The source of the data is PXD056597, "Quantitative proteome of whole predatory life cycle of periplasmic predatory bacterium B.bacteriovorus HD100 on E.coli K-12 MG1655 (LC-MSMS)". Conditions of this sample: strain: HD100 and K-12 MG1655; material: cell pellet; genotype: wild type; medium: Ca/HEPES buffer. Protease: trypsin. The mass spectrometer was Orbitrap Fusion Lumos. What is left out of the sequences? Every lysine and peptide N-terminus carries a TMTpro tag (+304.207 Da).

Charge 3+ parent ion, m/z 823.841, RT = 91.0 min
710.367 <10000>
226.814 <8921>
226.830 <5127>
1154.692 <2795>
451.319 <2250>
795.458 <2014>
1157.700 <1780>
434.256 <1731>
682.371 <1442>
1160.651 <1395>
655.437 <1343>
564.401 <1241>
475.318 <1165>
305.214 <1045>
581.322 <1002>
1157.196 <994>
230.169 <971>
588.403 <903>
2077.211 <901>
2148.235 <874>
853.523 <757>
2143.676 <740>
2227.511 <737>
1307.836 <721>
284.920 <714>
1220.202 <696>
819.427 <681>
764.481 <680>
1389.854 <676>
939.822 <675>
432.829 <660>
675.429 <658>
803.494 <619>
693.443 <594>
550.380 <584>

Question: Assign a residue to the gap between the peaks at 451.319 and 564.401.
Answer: Here the gap is 113.082, a match for leucine or isoleucine (L/I) with its residue mass of 113.084.

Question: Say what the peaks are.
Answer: y1 at 451.32, y2 at 564.40, y3 at 693.44, y4 at 764.48, y6++ at 655.44, b2 at 475.32, b3 at 588.40, b4 at 675.43, b5 at 803.49, b8 at 1160.65, b10++ at 853.52, tag ion at 305.21

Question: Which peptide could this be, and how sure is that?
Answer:
#1 GILSQLEDLKAELK (prob. 0.99)

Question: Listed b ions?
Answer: b2, b3, b4, b5, b8 and b10.